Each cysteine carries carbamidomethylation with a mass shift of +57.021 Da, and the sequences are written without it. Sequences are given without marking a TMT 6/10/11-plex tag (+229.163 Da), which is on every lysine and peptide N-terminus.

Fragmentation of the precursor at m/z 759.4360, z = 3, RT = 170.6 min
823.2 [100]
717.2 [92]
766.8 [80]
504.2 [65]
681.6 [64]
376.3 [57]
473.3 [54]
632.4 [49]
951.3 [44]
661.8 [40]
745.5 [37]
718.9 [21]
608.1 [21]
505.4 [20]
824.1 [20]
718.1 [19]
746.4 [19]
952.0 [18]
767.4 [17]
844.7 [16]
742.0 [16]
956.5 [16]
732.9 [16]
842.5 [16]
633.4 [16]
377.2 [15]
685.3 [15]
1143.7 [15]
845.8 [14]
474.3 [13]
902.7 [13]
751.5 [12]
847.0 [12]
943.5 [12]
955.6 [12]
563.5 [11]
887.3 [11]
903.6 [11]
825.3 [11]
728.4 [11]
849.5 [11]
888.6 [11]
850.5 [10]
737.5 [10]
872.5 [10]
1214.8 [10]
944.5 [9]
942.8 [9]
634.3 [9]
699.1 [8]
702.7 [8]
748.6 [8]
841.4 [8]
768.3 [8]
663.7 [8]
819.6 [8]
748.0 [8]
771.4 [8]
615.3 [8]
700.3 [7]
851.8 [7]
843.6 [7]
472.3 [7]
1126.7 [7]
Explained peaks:
| m/z | ion |
|---|---|
| 823.2 | b14++ |
| 717.2 | b12++ |
| 766.8 | b13++ |
| 504.2 | y2 |
| 681.6 | b11++ |
| 376.3 | y1 |
| 632.4 | y3 |
| 951.3 | b16++ |
| 745.5 | y4 |
| 608.1 | b10++ |
| 505.4 | y2 isotope |
| 746.4 | y4 isotope |
| 633.4 | y3 isotope |
| 377.2 | y1 isotope |
| 1143.7 | b9 |
| 943.5 | b7 |
| 563.5 | b9-H2O++ |
| 887.3 | b15++ |
| 728.4 | y4-NH3 |
| 872.5 | b6 |
| 1214.8 | b10 |
| 771.4 | b5 |
| 472.3 | b7++ |
Peptide: ALEDITASIAM(ox)AVIQQK (99%)
Modified residues: oxidation on M11
Formula: C94[13C]8H176N22[15N]2O31S
Explained intensity: 58%
Bonds covered: 11 of 16
Protein match: Gem-associated protein 4 (GEMIN4, P57678)
Protein positions: 398-414
Organism: Homo sapiens
Residues the ladder does not order: A1-I5, S8-I9

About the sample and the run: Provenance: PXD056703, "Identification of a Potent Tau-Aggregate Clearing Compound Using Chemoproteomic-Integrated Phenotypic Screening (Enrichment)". The sample was sourced from Homo sapiens. Chemoproteomic target identification for a tau-aggregate clearing compound: SH-SY5Y cells were treated with photoaffinity/alkyne probe compounds with or without excess competitor compound, and probe-labelled proteins were enriched and quantified by TMT multiplexing. The study aims to find the protein targets (e.g. ER thioredoxin-domain proteins) that mediate tau aggregate clearance. Experimental condition: strain: SH-SY5Y; material: cell lysate; extract: streptavidin enrichment of probe-labelled proteins. Digest: trypsin. MS/MS on Orbitrap Fusion Lumos, fragmentation by CID. Fragment masses are of low resolution, good to about 0.5 m/z.